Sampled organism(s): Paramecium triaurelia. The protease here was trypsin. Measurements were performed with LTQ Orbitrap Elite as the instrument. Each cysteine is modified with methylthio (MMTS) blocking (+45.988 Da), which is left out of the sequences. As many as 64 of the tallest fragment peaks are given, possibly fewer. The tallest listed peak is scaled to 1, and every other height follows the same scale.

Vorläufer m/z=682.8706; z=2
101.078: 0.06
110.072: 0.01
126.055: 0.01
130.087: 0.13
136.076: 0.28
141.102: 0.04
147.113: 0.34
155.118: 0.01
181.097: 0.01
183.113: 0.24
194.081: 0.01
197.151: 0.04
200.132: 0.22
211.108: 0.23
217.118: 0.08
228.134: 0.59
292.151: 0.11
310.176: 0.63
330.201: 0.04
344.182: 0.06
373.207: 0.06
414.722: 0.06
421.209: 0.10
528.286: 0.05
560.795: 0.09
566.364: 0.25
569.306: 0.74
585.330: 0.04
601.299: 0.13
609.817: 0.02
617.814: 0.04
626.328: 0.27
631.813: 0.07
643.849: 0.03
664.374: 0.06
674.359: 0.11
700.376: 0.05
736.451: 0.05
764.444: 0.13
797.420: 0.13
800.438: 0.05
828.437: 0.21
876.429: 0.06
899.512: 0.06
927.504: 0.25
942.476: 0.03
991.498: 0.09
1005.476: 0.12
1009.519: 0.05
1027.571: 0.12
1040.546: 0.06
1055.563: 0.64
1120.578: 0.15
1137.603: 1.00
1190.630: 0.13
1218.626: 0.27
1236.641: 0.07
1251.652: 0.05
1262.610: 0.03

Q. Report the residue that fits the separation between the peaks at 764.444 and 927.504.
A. For a gap of 163.060, the match is tyrosine (Y), with residue mass 163.063.

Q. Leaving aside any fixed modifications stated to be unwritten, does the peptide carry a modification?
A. No.

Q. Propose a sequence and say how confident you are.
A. LNPSRPVYQYK [99%]

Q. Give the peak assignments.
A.
130.087: y1-NH3
136.076: immonium Y
147.113: y1
211.108: b2-NH3
228.134: b2
310.176: y2
421.209: y3-NH3
528.286: b9++
560.795: y9-NH3++
569.306: y9++
601.299: y4
609.817: b10++
617.814: y10-NH3++
626.328: y10++
674.359: p-NH3++
700.376: PSRPVY internal
736.451: a7
764.444: b7
797.420: y6
899.512: a8
927.504: b8
1027.571: a9
1040.546: y8
1055.563: b9
1120.578: y9-NH3
1137.603: y9
1190.630: a10
1218.626: b10
1251.652: y10

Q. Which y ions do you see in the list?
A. y1, y2, y4, y6, y8, y9 and y10.

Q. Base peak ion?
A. m/z 1137.603 corresponds to y9, i.e. the last 9 residues (PSRPVYQYK), charge 1+.

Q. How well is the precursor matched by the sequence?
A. Compared with the calculated m/z (682.8697), the error amounts to +1.3 ppm.

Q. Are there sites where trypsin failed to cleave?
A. Count: 0.